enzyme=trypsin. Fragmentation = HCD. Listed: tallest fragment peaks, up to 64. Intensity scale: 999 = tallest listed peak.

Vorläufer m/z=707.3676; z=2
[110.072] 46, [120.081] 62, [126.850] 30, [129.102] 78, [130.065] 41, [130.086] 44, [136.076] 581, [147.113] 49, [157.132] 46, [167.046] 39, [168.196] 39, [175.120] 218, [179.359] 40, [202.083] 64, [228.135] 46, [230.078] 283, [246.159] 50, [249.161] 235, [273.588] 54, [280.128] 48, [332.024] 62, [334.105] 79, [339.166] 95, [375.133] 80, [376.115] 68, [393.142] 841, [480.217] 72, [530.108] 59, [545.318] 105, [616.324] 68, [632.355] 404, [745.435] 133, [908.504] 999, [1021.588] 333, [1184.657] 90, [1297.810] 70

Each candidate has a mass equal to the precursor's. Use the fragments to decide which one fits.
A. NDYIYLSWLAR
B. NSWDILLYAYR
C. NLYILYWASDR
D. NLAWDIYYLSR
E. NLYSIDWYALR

Answer: A
Ion matches (b and y): 10 for A, 2 for B, 2 for C, 2 for D and 2 for E.

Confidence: 0.99
What each peak is:
m/z 908.504: y7
m/z 393.142: b3
m/z 136.076: immonium Y
m/z 632.355: y5
m/z 1021.588: y8
m/z 230.078: b2
m/z 175.120: y1
m/z 745.435: y6
m/z 545.318: y4
m/z 1184.657: y9
m/z 375.133: b3-H2O
m/z 376.115: b3-NH3
m/z 202.083: a2
m/z 246.159: y2